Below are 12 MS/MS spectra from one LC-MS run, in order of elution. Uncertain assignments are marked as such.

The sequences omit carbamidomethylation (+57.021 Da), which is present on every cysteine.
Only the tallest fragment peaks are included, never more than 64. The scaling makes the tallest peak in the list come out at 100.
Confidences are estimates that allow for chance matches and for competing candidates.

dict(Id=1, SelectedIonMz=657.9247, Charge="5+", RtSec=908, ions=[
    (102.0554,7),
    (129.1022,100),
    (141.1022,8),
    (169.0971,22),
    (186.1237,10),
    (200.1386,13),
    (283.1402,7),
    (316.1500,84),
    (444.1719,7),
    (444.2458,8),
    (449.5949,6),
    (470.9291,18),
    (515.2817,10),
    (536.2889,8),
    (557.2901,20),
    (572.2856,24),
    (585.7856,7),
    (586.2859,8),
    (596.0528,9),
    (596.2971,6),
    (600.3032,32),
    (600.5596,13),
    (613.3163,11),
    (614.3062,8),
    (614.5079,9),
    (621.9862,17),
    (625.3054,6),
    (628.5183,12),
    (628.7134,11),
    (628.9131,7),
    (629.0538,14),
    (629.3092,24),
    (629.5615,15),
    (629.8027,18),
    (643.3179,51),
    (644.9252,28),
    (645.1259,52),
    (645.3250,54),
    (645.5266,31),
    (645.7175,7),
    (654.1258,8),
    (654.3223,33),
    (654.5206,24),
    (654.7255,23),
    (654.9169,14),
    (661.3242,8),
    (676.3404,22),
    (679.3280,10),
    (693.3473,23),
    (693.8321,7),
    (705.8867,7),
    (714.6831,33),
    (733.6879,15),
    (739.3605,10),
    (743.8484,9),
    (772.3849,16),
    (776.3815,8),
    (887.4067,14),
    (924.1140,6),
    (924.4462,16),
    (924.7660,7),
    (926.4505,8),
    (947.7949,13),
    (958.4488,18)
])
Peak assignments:
mz,ion
316.1500,y3
645.3250,precursor-64^5+2i
645.1259,precursor-64^5+i
643.3179,b18^3
714.6831,b20^3
654.3223,precursor-17^5
600.3032,b17^3
645.5266,precursor-64^5+3i
644.9252,precursor-64^5
572.2856,y12^2
654.5206,precursor-17^5+i
654.7255,precursor-17^5+2i
676.3404,b19^3
169.0971,internal-PA
557.2901,b16^3
958.4488,y10
470.9291,b13^3
629.8027,y13^2
772.3849,y8
924.4462,b27^3+i
733.6879,b21^3
887.4067,y9
200.1386,internal-KA
947.7949,b28^3
186.1237,internal-KG
515.2817,y5
679.3280,y14^2
743.8484,y15^2
141.1022,internal-PA-28
776.3815,b22^3
444.2458,y4
654.1258,precursor-18^5
705.8867,b13^2
102.0554,imm. E
924.1140,b27^3
Assignment: VVPRRM[Oxidation]ARKGAGDGSDEEVDGKADGAEAKPAE selected as M+1
Match confidence: 0.90

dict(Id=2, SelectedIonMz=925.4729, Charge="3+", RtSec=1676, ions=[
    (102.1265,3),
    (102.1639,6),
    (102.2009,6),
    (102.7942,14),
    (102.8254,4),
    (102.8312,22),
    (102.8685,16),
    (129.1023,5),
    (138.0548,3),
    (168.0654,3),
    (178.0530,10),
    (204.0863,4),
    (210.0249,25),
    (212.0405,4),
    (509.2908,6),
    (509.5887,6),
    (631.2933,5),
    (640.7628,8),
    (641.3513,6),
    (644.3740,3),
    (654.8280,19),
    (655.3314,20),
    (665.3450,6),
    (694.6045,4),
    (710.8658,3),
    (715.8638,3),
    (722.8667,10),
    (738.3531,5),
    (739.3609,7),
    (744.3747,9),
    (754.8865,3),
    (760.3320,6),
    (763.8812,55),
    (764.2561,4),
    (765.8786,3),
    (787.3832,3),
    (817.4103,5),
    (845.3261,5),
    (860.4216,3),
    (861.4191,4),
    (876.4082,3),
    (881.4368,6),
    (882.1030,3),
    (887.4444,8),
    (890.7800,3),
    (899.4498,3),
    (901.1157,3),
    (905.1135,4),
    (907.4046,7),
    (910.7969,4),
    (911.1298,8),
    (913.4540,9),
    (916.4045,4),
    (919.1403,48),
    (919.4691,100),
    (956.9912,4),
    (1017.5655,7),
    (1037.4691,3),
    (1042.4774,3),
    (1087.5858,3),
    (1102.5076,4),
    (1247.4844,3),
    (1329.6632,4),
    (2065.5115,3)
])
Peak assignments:
mz,ion
919.4691,precursor-17^3
919.1403,precursor-18^3
722.8667,b12^2
665.3450,b11^2
861.4191,b7
1329.6632,y10
956.9912,y15^2
787.3832,b13^2
899.4498,b15-18^2
1037.4691,b17^2
Assignment: KGQFERDLQARDEQNEEKRRQL selected as M+1
Match confidence: 0.60

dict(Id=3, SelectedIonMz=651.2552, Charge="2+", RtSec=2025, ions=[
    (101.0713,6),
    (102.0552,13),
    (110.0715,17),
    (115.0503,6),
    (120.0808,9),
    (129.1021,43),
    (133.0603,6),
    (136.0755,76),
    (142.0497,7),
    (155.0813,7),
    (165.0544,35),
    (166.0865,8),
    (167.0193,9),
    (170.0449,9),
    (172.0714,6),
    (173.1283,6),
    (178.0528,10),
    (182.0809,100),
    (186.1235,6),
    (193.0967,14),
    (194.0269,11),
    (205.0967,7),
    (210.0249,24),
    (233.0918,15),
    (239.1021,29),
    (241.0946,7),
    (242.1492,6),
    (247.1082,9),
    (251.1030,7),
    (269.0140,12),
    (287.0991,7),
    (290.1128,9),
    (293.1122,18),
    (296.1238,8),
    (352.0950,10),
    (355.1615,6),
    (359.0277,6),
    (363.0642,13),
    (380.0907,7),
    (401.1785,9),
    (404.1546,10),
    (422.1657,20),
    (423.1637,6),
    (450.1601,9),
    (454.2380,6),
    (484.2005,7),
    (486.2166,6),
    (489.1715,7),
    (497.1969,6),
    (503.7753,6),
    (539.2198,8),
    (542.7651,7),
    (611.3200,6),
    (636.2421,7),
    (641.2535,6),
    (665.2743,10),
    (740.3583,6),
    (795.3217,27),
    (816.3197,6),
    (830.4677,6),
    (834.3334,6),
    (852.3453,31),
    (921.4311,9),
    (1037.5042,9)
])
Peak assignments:
mz,ion
182.0809,y1
136.0755,imm. Y
852.3453,y11
239.1021,y2
795.3217,y10
422.1657,y5-18
450.1601,b5
296.1238,y3
155.0813,internal-GP
287.0991,b4
489.1715,b6-18
497.1969,y6
834.3334,y11-18
115.0503,b2
641.2535,y8
172.0714,b3
Assignment: GGGN[Deamidated]YGPGGSGGSGGY
Match confidence: 0.95

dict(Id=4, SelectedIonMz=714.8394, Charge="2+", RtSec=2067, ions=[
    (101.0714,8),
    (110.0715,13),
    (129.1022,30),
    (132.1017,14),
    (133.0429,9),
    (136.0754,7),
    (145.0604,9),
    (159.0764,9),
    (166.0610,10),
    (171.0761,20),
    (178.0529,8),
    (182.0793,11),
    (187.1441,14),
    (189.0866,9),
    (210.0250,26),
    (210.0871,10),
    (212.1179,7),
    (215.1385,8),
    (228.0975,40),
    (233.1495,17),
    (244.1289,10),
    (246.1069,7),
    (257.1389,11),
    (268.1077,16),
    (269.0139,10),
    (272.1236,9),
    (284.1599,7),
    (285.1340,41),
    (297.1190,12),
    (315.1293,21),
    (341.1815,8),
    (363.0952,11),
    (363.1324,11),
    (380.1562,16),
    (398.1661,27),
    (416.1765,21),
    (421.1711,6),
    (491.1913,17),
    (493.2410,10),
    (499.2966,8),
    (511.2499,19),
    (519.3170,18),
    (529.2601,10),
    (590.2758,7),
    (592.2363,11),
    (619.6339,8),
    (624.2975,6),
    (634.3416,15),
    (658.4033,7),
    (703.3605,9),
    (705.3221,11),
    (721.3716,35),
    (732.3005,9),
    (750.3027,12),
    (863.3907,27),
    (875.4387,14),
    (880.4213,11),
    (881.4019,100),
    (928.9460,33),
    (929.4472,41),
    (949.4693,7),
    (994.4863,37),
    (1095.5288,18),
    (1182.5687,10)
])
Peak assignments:
mz,ion
881.4019,y8
228.0975,b3-18
994.4863,y9
721.3716,y7
863.3907,y8-18
315.1293,b4-18
416.1765,b5-18
171.0761,internal-ST-18
519.3170,y5
1095.5288,y10
233.1495,y2
491.1913,internal-CSDK
634.3416,y6
132.1017,y1
363.0952,internal-CSD
529.2601,b6-18
1182.5687,y11
244.1289,internal-DK
145.0604,b2
159.0764,internal-TG
703.3605,y7-18
189.0866,internal-ST
133.0429,imm. C(cam)
215.1385,y2-18
246.1069,b3
Assignment: GSTSTICSDKTGTL selected as M+1
Match confidence: 0.99

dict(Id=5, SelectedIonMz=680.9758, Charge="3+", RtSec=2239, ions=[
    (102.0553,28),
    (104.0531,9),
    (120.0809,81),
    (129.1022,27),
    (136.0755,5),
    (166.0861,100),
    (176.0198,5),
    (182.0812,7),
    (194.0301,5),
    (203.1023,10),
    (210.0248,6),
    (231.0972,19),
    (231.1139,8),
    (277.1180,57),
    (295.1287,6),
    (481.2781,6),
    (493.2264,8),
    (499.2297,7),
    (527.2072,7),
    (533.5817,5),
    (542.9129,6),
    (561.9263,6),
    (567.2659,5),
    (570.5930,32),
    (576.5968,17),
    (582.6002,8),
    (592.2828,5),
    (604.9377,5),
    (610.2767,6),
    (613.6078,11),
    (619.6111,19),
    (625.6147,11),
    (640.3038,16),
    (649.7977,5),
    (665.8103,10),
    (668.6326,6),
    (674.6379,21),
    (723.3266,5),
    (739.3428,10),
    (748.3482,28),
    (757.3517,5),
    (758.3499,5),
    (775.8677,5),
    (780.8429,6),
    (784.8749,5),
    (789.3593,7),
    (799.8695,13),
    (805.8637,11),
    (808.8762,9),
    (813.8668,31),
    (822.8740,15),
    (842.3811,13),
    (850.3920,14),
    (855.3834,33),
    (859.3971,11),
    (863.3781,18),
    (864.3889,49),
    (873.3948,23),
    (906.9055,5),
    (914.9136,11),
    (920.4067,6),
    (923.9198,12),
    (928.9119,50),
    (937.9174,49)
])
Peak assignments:
mz,ion
166.0861,y1
120.0809,imm. F
277.1180,y2-18
928.9119,b17-18^2
937.9174,b17^2
864.3889,b16-18^2
813.8668,b15-18^2
748.3482,y13^2
102.0553,a1
873.3948,b16^2
674.6379,precursor-18^3
231.0972,internal-TE
863.3781,y15^2
822.8740,b15^2
805.8637,y14^2
203.1023,internal-TE-28
739.3428,y13-18^2
104.0531,imm. M
295.1287,y2
757.3517,b14^2
Assignment: EGKDDGGQRRESPTMTEF selected as M+1
Match confidence: 0.90

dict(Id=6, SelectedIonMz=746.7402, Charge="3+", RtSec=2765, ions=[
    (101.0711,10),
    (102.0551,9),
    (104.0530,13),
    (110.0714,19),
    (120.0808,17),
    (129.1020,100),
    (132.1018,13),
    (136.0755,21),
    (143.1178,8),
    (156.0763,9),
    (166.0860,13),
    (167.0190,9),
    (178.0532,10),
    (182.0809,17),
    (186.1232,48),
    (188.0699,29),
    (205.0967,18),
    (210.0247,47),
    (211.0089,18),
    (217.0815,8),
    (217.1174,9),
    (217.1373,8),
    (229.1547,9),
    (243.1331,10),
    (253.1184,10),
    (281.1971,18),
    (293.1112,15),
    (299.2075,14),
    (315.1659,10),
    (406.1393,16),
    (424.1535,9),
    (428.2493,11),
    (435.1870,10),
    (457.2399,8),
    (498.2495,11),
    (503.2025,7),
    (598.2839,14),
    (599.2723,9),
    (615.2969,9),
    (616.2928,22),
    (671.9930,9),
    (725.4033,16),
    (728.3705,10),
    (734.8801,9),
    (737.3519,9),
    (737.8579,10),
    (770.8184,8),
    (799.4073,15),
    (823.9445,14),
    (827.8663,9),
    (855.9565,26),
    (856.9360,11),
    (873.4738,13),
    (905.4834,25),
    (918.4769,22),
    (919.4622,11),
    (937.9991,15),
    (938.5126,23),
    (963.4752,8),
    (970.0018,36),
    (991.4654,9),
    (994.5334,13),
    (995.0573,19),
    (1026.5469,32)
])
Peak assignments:
mz,ion
186.1232,b2
970.0018,y17^2
1026.5469,y18^2
855.9565,y15^2
905.4834,y16^2
205.0967,y2-18
281.1971,b3-18
120.0808,imm. F
937.9991,y17-64^2
799.4073,y14^2
299.2075,b3
823.9445,y15-64^2
166.0860,y1
104.0530,imm. M
428.2493,b4
734.8801,y13^2
102.0551,imm. E
Assignment: GKIEVIEIM[Oxidation]TDRGSGKKRGF selected as M+1
Match confidence: 0.90

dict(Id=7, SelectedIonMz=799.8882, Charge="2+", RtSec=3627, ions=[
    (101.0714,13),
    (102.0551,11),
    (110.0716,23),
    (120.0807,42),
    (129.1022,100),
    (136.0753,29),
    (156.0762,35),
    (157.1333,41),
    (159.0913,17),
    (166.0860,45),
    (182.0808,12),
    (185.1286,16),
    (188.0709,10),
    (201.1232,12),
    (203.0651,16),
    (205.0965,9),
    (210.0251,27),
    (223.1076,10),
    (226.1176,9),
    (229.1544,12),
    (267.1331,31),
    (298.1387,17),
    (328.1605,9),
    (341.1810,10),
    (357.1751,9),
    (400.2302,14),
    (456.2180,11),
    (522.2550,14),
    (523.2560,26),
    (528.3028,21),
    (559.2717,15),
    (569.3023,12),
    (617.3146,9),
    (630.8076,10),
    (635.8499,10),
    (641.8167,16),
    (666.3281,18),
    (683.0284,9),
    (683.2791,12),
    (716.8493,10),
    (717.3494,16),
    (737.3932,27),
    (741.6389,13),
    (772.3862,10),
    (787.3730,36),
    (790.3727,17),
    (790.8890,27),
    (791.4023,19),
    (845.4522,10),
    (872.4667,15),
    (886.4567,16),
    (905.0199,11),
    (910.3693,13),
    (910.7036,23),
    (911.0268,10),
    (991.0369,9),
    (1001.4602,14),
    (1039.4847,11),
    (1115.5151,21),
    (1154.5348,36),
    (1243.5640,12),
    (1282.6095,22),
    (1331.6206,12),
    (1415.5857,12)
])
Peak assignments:
mz,ion
166.0860,y1
120.0807,imm. F
1154.5348,y10
267.1331,y2
790.8890,precursor-17^2
1282.6095,y11
666.3281,b12^2
298.1387,b3-18
790.3727,precursor-18^2
203.0651,b2
717.3494,b13^2+i
641.8167,y11^2
559.2717,b5
1331.6206,b12
1243.5640,b11-17
1039.4847,y9
102.0551,imm. E
716.8493,b13^2
630.8076,b11^2
Assignment: DSIKDEDRTSLATF selected as M+1
Match confidence: 0.99

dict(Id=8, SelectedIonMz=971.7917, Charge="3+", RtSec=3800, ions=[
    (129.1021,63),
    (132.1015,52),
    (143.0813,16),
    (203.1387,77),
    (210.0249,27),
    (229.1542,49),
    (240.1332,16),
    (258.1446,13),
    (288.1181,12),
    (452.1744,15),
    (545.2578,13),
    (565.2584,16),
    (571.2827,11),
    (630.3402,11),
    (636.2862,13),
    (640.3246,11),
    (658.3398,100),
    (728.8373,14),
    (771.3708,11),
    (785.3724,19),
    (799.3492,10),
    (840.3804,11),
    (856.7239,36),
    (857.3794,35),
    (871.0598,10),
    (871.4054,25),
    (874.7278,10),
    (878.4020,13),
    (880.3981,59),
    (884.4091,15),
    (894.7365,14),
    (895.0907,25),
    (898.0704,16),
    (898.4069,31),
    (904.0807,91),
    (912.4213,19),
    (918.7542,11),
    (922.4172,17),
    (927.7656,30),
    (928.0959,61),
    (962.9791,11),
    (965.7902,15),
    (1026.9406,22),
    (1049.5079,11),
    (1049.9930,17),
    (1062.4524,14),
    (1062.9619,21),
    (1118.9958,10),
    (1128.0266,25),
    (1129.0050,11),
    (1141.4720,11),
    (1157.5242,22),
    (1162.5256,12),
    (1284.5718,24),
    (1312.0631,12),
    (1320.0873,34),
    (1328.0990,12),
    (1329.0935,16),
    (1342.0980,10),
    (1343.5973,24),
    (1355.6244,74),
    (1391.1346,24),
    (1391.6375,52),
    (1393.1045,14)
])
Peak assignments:
mz,ion
658.3398,b6
203.1387,y2
1355.6244,b25^2
1391.6375,b26^2+i
132.1015,y1
856.7239,y24^3
1320.0873,b24^2
898.4069,b17-17^2
1128.0266,y21^2
1391.1346,b26^2
1284.5718,b23^2
1343.5973,y13
1157.5242,y11
785.3724,b14^2
240.1332,b2-18
143.0813,internal-AA
965.7902,precursor-17^3
728.8373,b13^2
878.4020,b16^2
545.2578,b5
258.1446,b2
1162.5256,b21^2
1328.0990,y25^2
288.1181,internal-SEA
640.3246,b6-18
630.3402,a6
1049.5079,b19^2
571.2827,b10^2
1118.9958,y21-18^2
Assignment: KESEALPEKEGEELGEGERPEEDAAAL selected as M+1
Match confidence: 0.99

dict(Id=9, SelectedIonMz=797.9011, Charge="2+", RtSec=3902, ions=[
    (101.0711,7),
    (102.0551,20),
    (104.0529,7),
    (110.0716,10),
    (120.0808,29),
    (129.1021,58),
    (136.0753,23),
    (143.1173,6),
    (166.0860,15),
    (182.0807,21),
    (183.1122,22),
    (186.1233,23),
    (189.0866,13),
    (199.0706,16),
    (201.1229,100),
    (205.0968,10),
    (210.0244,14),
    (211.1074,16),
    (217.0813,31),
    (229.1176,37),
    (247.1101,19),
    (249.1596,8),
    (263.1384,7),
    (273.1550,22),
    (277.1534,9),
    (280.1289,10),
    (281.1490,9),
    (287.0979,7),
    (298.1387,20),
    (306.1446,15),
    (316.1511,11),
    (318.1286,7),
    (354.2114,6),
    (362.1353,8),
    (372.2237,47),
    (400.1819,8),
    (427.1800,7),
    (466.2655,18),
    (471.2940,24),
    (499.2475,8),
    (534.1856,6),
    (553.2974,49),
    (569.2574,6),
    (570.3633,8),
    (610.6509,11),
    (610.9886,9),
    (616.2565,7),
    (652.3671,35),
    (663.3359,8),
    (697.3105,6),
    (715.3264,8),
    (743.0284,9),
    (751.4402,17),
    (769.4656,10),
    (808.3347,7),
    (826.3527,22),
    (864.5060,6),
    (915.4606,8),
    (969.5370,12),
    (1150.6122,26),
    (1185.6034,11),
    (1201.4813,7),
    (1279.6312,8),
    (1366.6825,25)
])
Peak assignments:
mz,ion
201.1229,a2
553.2974,y5
372.2237,internal-VSGK
229.1176,b2
652.3671,y6
217.0813,internal-SE
1150.6122,y11
1366.6825,y13
186.1233,internal-GK
136.0753,imm. Y
273.1550,internal-SGK
826.3527,b8-18
182.0807,y1
298.1387,b3-18
102.0551,a1
466.2655,y4
751.4402,y7
211.1074,b2-18
199.0706,internal-SE-18
189.0866,internal-SE-28
316.1511,b3
281.1490,y2
400.1819,internal-N[Deamidated]GNL
427.1800,b4-18
287.0979,internal-N[Deamidated]GN
263.1384,y2-18
864.5060,y8
Assignment: EVSEN[Deamidated]GNLVVSGKVY
Match confidence: 0.65
Other possibilities: EVSENGN[Deamidated]LVVSGKVY (confidence 0.35)
Positional isomers that this scan does not fully resolve.

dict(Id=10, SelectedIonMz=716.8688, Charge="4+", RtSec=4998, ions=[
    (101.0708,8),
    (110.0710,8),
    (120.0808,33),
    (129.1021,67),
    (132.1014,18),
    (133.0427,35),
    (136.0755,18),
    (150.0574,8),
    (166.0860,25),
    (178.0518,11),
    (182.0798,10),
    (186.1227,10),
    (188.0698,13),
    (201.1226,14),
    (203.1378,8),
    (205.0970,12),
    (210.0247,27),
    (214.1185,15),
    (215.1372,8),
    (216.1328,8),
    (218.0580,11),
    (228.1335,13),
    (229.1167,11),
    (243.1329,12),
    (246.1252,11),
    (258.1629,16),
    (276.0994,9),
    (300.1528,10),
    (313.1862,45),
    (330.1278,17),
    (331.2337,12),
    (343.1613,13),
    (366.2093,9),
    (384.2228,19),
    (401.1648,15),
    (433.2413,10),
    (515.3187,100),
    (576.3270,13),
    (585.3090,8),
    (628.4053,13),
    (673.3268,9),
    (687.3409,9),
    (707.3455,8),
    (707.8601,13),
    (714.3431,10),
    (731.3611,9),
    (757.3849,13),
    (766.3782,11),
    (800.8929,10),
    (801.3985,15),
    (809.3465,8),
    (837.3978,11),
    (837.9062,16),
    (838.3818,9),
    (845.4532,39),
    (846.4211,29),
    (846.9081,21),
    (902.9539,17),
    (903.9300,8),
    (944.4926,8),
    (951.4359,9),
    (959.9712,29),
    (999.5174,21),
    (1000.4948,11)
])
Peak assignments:
mz,ion
515.3187,y5
313.1862,internal-PSK
845.4532,y8
133.0427,imm. C(cam)
959.9712,b17^2
846.4211,b15^2
384.2228,internal-LNVG
132.1014,y1
902.9539,b16^2
258.1629,y5^2
837.9062,b15-17^2
201.1226,y4-17^2
707.8601,y13-18^2
628.4053,y6
757.3849,b14-18^2
228.1335,internal-LGG
331.2337,y3
837.3978,b15-18^2
766.3782,b14^2
1000.4948,b18-18^2
714.3431,b6-17
673.3268,b18^3
731.3611,b6
585.3090,b5-17
707.3455,b13-17^2
203.1378,y2
Assignment: KTVCIEKNETLGGTCLNVGCIPSKAL selected as M+2
Match confidence: 0.90

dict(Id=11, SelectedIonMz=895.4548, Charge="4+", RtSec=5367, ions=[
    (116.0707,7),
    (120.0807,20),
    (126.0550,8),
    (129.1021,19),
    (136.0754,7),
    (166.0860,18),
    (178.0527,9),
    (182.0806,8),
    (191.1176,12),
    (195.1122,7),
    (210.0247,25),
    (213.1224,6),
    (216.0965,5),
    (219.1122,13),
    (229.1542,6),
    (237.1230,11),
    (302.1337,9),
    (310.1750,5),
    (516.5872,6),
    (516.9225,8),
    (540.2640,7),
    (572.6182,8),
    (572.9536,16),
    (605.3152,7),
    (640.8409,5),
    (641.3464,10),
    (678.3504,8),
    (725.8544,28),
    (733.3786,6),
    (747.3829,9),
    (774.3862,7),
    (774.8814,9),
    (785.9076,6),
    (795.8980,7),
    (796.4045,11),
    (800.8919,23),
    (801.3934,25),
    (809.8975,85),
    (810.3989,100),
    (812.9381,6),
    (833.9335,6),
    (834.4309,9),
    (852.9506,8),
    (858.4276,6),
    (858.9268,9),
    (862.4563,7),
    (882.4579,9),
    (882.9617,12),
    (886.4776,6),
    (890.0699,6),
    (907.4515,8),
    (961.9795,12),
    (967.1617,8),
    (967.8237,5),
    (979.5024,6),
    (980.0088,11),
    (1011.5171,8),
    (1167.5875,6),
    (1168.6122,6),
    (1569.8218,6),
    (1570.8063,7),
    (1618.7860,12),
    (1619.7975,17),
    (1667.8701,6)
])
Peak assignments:
mz,ion
810.3989,b17^2+i
809.8975,b17^2
725.8544,b15^2
801.3934,b17-17^2
800.8919,b17-18^2
120.0807,imm. F
166.0860,y1
1619.7975,b17+i
572.9536,b18^3+i
219.1122,y2-18
1618.7860,b17
882.9617,y17^2+i
980.0088,y19^2+i
237.1230,y2
774.8814,b16^2+i
858.9268,b18^2+i
882.4579,y17^2
834.4309,y16^2+i
572.6182,b18^3
516.9225,b16^3+i
678.3504,y7
774.3862,b16^2
540.2640,b17^3
516.5872,b16^3
1569.8218,y15
833.9335,y16^2
1167.5875,b12
979.5024,y19^2
858.4276,b18^2
216.0965,b2
Assignment: SQGTTSRAGHLAGPEPAPPPPPPPREPFAPSLGSAF selected as M+3
Match confidence: 0.90

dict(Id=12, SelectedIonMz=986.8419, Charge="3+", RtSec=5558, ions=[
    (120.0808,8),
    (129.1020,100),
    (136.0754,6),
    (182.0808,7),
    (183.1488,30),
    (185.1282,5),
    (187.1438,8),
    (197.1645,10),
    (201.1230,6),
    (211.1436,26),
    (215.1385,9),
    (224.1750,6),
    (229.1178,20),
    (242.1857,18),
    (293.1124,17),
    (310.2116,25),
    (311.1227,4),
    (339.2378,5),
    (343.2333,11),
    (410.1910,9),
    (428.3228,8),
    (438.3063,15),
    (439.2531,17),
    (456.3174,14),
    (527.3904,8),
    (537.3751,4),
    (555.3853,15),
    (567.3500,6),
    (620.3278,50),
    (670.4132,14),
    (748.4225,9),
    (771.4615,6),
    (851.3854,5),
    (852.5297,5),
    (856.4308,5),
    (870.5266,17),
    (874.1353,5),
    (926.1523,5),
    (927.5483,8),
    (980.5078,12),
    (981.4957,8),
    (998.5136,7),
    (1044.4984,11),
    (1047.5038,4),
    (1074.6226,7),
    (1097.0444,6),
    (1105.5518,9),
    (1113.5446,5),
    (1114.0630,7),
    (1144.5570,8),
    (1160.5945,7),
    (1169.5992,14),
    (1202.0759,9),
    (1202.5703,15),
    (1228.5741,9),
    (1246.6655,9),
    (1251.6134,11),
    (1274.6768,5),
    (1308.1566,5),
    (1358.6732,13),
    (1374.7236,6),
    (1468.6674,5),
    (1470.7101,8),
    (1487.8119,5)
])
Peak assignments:
mz,ion
620.3278,y5
183.1488,internal-PI-28
211.1436,internal-PI
310.2116,internal-PIV
229.1178,internal-VE
242.1857,b2
293.1124,y2-18
439.2531,internal-PIVE
870.5266,b8
555.3853,b5
1202.5703,y21^2+i
438.3063,b4-18
1169.5992,b21^2
456.3174,b4
670.4132,b6
1358.6732,y24^2
980.5078,b18^2
1044.4984,y18^2
1251.6134,y22^2
343.2333,b3
748.4225,y6
1202.0759,y21^2
1105.5518,b20^2
1246.6655,b12
215.1385,internal-LT
410.1910,y3
1228.5741,y10
981.4957,y8-17
120.0808,imm. F
428.3228,a4
927.5483,b9
187.1438,internal-LT-28
1470.7101,y12
527.3904,a5
1144.5570,y20^2
182.0808,y1
1160.5945,b21-18^2
998.5136,y8
1074.6226,b10
1374.7236,b13
224.1750,b2-18
201.1230,internal-TV
771.4615,b7
136.0754,imm. Y
1097.0444,b20-17^2
339.2378,internal-KPI
1308.1566,y23^2
1487.8119,b14
856.4308,y14^2
1274.6768,b23^2
1113.5446,y9
537.3751,b5-18
311.1227,y2
Assignment: KLTIVDTVGFGDQINKDDSYKPIVEY selected as M+1
Match confidence: 0.99

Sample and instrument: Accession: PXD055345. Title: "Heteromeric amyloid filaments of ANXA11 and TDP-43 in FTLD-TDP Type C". Taxonomy: Homo sapiens. Recorded for this sample: material: prefrontal cortex, sarkosyl-insoluble filament extract; clinical group: FTLD-TDP type C; extract: sarkosyl-insoluble, chymotrypsin digest; fraction: 1. The peptides come from proteins digested with chymotrypsin. Measured on Q Exactive Plus (HCD).